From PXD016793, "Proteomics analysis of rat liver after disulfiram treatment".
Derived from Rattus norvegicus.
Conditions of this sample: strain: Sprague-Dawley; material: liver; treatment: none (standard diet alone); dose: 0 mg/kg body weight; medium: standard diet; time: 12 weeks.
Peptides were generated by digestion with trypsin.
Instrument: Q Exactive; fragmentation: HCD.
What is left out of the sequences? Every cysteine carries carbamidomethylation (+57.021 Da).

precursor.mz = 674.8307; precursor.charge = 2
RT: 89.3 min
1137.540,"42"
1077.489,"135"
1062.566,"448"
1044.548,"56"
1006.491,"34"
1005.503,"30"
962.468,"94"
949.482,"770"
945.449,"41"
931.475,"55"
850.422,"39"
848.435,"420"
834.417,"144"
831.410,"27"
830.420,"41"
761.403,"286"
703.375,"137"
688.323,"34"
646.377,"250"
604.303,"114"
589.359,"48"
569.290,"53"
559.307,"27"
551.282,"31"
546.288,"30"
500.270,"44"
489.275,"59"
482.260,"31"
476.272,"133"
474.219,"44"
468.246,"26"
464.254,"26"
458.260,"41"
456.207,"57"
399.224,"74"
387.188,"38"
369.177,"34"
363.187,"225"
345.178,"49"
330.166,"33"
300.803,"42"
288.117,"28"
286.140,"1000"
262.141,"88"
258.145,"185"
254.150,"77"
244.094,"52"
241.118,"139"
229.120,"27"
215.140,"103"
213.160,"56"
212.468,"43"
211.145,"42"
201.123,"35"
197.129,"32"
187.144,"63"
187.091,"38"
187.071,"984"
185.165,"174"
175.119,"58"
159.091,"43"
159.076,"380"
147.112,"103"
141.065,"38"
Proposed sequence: GTLDQMVDQVSR
Certainty: confident
Mods: none
Error: +1.2 ppm
Cleavages seen: 8 of 11
Species: Rattus norvegicus
Fragment matches:
1137.540,"42" = unknown
1077.489,"135" = y9
1062.566,"448" = unknown
1044.548,"56" = unknown
1006.491,"34" = unknown
1005.503,"30" = unknown
962.468,"94" = y8
949.482,"770" = unknown
945.449,"41" = y8-NH3
931.475,"55" = unknown
850.422,"39" = unknown
848.435,"420" = unknown
834.417,"144" = y7
831.410,"27" = unknown
830.420,"41" = unknown
761.403,"286" = unknown
703.375,"137" = y6
688.323,"34" = unknown
646.377,"250" = unknown
604.303,"114" = y5
589.359,"48" = unknown
569.290,"53" = unknown
559.307,"27" = unknown
551.282,"31" = unknown
546.288,"30" = unknown
500.270,"44" = unknown
489.275,"59" = y4
482.260,"31" = unknown
476.272,"133" = unknown
474.219,"44" = unknown
468.246,"26" = unknown
464.254,"26" = unknown
458.260,"41" = unknown
456.207,"57" = unknown
399.224,"74" = unknown
387.188,"38" = b4
369.177,"34" = b4-H2O
363.187,"225" = unknown
345.178,"49" = unknown
330.166,"33" = unknown
300.803,"42" = unknown
288.117,"28" = unknown
286.140,"1000" = unknown
262.141,"88" = unknown
258.145,"185" = unknown
254.150,"77" = b3-H2O
244.094,"52" = unknown
241.118,"139" = unknown
229.120,"27" = unknown
215.140,"103" = unknown
213.160,"56" = unknown
212.468,"43" = unknown
211.145,"42" = unknown
201.123,"35" = unknown
197.129,"32" = unknown
187.144,"63" = unknown
187.091,"38" = unknown
187.071,"984" = unknown
185.165,"174" = unknown
175.119,"58" = y1
159.091,"43" = unknown
159.076,"380" = b2
147.112,"103" = unknown
141.065,"38" = b2-H2O